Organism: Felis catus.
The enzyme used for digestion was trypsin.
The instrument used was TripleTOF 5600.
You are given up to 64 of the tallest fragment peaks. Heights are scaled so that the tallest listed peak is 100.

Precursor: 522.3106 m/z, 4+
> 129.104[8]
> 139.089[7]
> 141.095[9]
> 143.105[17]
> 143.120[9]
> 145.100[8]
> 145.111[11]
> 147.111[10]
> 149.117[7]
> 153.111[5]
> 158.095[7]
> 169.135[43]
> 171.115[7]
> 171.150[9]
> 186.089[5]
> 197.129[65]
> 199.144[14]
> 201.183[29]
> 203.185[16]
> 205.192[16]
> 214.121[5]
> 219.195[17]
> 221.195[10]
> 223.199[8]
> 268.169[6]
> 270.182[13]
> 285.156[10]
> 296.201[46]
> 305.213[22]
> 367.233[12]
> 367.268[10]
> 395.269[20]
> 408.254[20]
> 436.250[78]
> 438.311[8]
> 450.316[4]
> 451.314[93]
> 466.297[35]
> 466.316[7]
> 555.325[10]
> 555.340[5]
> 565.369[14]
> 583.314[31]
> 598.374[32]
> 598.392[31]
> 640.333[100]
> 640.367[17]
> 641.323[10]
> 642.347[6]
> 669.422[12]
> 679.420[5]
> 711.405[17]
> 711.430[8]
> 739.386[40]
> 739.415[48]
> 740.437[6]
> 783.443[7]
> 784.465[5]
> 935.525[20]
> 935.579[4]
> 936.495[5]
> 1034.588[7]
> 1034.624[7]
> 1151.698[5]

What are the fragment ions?
y1 +K[iTRAQ8plex] = 451.314; y2 +F = 598.392; y3 +A = 669.422; y8 = 1151.698; b1 +[iTRAQ8plex]-M = 436.250; b2 +F = 583.314; b3 +G = 640.333; b4 +V = 739.415; b6 +PV = 935.525; b7 +V = 1034.588; a1 = 408.254; a2 = 555.325; internal-PVVVA = 466.297; internal-PVVVAV = 565.369; whole tag = 305.213

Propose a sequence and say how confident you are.
#1 [iTRAQ8plex]-MFGVPVVVAVNAFK[iTRAQ8plex] - very high, 99%

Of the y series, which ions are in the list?
y1, y2, y3 and y8.

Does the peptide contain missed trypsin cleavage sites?
No, none.

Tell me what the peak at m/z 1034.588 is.
The peak at m/z 1034.588 is b7: the first 7 residues (MFGVPVV), charge 1+.